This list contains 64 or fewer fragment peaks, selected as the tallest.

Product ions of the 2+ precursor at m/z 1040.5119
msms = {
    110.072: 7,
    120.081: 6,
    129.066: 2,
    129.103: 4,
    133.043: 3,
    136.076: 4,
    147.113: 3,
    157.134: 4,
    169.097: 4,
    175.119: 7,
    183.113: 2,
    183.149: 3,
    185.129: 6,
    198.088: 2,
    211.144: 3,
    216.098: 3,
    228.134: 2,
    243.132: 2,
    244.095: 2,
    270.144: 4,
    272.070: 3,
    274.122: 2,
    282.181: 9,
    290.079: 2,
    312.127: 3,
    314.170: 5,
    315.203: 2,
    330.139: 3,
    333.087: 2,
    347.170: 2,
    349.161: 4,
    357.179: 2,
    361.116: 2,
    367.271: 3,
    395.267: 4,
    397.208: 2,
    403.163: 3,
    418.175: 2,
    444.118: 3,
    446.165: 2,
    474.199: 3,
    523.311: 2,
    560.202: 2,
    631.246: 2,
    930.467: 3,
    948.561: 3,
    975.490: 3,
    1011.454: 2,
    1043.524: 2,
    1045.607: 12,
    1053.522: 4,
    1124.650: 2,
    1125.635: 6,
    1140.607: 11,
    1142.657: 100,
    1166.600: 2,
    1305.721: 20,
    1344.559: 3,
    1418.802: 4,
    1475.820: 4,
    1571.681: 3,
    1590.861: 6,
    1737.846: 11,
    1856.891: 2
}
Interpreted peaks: immonium C(cam) (133.043), immonium Y (136.076), y1+ (175.119), int SQ-H2O (198.088), int SQ (216.098), b4-H2O+ (312.127), b4+ (330.139), int C(+57.02)N(+0.98)G (333.087), y9++ (523.311), y8+ (948.561), y9+ (1045.607), y10-H2O+ (1124.650), y10-NH3+ (1125.635), y10+ (1142.657), y11+ (1305.721), y12+ (1418.802), y13+ (1475.820), y14+ (1590.861)
Possible sequences:
* GGSQC(+57.02)N(+0.98)GLYPPPSLYSLLR, 99%
Modifications: carbamidomethylation on C5 and deamidation on N6
Chemical formula: C92H142N24O29S
Precursor mass error: -0.1 ppm
Matched intensity: 54%
Observed mass: 2079.009 Da
Stretches of unproven order: G1-Q4, P12-L18

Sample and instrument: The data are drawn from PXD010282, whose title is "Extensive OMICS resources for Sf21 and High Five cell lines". Organisms in this study: Spodoptera frugiperda and Trichoplusia ni. Experimental condition: strain: Sf21; material: cells; extract: tryptic peptides, high pH reversed-phase prefractionated; method: MaxQuant Andromeda peak list, HCD FTMS. Peptides were generated by digestion with trypsin. Fragments with a clear isotope pattern were recalculated as singly charged ions.